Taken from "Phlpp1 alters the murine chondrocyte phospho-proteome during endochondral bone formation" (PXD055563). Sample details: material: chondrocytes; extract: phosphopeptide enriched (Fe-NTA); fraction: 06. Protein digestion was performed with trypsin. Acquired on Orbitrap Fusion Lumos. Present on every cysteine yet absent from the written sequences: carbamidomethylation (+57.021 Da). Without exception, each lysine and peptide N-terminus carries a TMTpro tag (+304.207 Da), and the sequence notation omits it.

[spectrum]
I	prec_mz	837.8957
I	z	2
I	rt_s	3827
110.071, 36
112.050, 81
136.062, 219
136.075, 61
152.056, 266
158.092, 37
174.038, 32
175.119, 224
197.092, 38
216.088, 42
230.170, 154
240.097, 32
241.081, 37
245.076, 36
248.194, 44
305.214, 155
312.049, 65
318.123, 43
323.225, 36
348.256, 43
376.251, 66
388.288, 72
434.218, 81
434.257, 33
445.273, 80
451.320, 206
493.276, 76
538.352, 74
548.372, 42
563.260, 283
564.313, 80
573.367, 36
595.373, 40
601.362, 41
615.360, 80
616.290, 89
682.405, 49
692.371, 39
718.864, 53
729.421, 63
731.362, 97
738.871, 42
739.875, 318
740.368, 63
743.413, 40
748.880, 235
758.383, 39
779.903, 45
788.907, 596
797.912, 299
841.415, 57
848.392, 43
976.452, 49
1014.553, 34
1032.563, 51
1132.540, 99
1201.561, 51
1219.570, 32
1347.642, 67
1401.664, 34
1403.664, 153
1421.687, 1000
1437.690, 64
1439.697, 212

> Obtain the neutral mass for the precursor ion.
It comes to 1673.777 Da, via (m/z − 1.00728) × 2.

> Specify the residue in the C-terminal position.
Residue: arginine (R).

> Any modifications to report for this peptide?
Yes, the peptide has phosphorylation on S2.

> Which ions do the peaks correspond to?
175.119	y1
434.218	y3
563.260	y4
848.392	y7
976.452	y8
1132.540	y10
376.251	b1
158.092	y1-NH3
318.123	y2-NH3
1201.561	y11-H3PO4
445.273	b2-H3PO4
601.362	b4-H3PO4
729.421	b5-H3PO4
1014.553	b8-H3PO4
348.256	a1
788.907	p-H3PO4++
305.214	cleaved tag

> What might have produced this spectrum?
AS(ph)GVQVADEVCR [high]

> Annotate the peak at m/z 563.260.
It is y4 at m/z 563.260: the last 4 residues (EVCR), charge 1+.

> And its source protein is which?
Destrin (Dstn, Q9R0P5), residues 2 to 13.

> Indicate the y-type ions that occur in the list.
y1, y3, y4, y7, y8 and y10.